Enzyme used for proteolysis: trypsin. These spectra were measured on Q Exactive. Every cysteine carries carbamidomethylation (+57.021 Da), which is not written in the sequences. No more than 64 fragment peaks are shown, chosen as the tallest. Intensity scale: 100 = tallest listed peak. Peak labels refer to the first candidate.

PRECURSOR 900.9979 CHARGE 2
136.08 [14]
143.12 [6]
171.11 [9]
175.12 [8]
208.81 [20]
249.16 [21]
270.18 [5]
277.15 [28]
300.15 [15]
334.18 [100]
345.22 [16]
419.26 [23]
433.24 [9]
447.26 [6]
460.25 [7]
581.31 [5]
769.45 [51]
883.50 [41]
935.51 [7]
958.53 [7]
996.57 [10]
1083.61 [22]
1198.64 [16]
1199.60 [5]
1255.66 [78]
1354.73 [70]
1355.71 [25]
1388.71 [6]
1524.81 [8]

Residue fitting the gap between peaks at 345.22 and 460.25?
A gap of 115.03 fits aspartate (D), residue mass 115.03.

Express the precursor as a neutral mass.
Mass (neutral) 1799.981 Da, computed as (m/z − 1.00728) × 2.

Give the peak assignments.
175.12 is y1, 345.22 is y3, 460.25 is y4, 769.45 is y7, 883.50 is y8, 996.57 is y9, 1083.61 is y10, 1198.64 is y11, 1255.66 is y12, 1354.73 is y13, 1524.81 is y15, 277.15 is b2, 334.18 is b3, 447.26 is b4, 433.24 is y8-H2O(2+), 249.16 is a2, 419.26 is a4, 143.12 is internal GI-CO, 171.11 is internal GI, 270.18 is internal GIV, 136.08 is Imm-Y

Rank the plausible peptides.
IYGIVGDSLNPIVDAVR
ID confidence: 99%